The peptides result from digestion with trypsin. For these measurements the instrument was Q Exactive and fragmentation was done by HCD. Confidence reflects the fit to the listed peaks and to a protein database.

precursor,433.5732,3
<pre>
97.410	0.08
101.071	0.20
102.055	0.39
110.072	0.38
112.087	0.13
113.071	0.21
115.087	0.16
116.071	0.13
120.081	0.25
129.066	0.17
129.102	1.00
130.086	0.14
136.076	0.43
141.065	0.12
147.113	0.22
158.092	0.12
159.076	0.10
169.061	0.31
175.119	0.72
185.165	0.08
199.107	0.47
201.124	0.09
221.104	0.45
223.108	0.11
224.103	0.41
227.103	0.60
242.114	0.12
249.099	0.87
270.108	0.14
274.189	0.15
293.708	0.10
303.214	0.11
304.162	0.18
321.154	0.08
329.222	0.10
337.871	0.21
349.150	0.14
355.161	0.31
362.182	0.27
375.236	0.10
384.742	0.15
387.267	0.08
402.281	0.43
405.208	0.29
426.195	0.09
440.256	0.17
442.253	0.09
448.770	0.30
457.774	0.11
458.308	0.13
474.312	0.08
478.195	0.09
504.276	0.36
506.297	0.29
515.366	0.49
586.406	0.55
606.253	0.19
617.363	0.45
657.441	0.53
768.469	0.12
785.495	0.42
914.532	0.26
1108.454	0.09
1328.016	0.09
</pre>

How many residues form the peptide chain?
A total of 12 residues.

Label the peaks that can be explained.
147.113 is y1 | 303.214 is y2 | 402.281 is y3 | 515.366 is y4 | 586.406 is y5 | 293.708 is y5^2 | 657.441 is y6 | 329.222 is y6^2 | 785.495 is y7 | 914.532 is y8 | 457.774 is y8^2 | 506.297 is y9^2 | 337.871 is y9^3 | 129.102 is y1-H2O | 130.086 is y1-NH3 | 768.469 is y7-NH3 | 384.742 is y7-NH3^2 | 448.770 is y8-H2O^2 | 169.061 is b2-H2O | 270.108 is b3-H2O | 102.055 is a1 | 159.076 is a2 | 355.161 is PEQ internal | 426.195 is PEQA internal | 101.071 is Imm-Q | 112.087 is Imm-R-NH3

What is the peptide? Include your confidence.
EGTPEQAALVRK - 0.99